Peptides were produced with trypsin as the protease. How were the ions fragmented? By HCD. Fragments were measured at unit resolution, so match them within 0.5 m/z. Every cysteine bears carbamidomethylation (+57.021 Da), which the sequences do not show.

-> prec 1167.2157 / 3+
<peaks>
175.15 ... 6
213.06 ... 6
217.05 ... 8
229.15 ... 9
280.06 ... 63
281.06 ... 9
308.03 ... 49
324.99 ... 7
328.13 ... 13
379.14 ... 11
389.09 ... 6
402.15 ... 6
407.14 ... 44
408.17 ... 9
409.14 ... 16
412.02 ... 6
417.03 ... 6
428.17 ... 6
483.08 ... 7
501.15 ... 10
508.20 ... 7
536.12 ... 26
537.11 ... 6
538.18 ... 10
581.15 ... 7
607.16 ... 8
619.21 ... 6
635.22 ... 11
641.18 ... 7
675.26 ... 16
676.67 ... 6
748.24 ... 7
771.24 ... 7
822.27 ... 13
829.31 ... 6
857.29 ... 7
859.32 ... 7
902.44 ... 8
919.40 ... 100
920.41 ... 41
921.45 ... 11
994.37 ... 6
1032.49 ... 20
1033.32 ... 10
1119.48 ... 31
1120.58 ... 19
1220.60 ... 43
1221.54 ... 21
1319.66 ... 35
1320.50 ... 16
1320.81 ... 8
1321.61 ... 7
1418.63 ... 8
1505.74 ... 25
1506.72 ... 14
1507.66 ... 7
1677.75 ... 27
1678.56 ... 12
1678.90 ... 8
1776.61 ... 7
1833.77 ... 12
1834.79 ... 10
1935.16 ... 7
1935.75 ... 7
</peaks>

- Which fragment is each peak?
  175.15 is y_1 +R; 409.14 is y_3 +SF; 538.18 is y_4 +E; 675.26 is y_5 +H; 822.27 is y_6 +F; 919.40 is y_7 +P; 1032.49 is y_8 +L; 1119.48 is y_9 +S; 1220.60 is y_10 +T; 1319.66 is y_11 +V; 1418.63 is y_12 +V; 1505.74 is y_13 +S; 1677.75 is y_15 +GD; 1833.77 is y_17 +GV; 308.03 is b_2 +CF; 407.14 is b_3 +V; 536.12 is b_4 +E; 635.22 is b_5 +V; 994.37 is b_8 +TEE; 641.18 is b_11++ +GTE; 902.44 is y_7-NH3; 389.09 is b_3-H2O; 280.06 is a_2; 379.14 is a_3; 508.20 is a_4; 607.16 is a_5; 408.17 is b_3 13C; 537.11 is b_4 13C; 920.41 is y_7 13C; 1120.58 is y_9 13C; 1221.54 is y_10 13C; 1320.50 is y_11 13C; 1506.72 is y_13 13C; 1678.56 is y_15 13C; 1834.79 is y_17 13C

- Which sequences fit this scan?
    CFVEVTEEGTEAAAATGVGDSVVTSLPFHESFR	secure

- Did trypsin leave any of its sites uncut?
  None were missed.

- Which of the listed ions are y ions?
  y1, y3, y4, y5, y6, y7, y8, y9, y10, y11, y12, y13, y15 and y17.

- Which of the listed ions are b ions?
  b2, b3, b4, b5, b8 and b11.

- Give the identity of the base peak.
  The annotation at m/z 919.40 is y_7, which stands for the last 7 residues (PFHESFR), charge 1+.